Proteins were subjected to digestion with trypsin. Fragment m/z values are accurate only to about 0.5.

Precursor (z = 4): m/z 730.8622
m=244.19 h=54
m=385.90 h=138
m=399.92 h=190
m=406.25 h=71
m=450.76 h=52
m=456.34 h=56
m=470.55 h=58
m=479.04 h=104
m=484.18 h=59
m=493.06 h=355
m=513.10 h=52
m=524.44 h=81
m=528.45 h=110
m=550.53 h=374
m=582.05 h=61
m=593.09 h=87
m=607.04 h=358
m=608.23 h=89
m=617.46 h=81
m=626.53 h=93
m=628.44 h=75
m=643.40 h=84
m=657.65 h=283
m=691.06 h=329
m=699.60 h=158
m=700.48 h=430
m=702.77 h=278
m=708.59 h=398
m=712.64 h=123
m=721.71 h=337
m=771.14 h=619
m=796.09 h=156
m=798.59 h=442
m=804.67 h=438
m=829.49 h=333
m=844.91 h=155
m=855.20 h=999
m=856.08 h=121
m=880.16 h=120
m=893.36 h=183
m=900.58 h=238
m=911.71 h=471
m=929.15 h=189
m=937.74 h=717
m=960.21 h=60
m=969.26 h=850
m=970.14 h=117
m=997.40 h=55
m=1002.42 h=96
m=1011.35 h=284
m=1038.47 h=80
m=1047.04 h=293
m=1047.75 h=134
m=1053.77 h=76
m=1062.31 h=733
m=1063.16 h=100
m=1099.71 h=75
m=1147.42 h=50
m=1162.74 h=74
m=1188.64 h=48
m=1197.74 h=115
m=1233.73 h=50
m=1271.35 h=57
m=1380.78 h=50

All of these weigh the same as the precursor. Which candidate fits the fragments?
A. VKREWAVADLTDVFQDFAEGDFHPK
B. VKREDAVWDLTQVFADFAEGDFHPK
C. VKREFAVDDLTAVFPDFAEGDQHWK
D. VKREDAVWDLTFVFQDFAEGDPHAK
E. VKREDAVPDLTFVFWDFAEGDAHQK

B, peptide VKREDAVWDLTQVFADFAEGDFHPK. Matched b and y ions stand at 20 for A, 40 for B, 9 for C, 19 for D and 13 for E.

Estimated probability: 99%
Peaks accounted for: 244.19 y2; 528.45 y4; 643.40 y5; 700.48 y6; 829.49 y7; 900.58 y8; 450.76 y8^2; 1047.75 y9; 524.44 y9^2; 1162.74 y10; 582.05 y10^2; 1233.73 y11; 617.46 y11^2; 1380.78 y12; 691.06 y12^2; 804.67 y14^2; 855.20 y15^2; 911.71 y16^2; 969.26 y17^2; 1062.31 y18^2; 708.59 y18^3; 1147.42 y20^2; 628.44 b5; 699.60 b6; 798.59 b7; 399.92 b7^2; 493.06 b8^2; 1099.71 b9; 550.53 b9^2; 607.04 b10^2; 657.65 b11^2; 721.71 b12^2; 771.14 b13^2; 844.91 b14^2; 880.16 b15^2; 937.74 b16^2; 1011.35 b17^2; 893.36 b23^3; 960.21 y17-18^2; 712.64 b12-18^2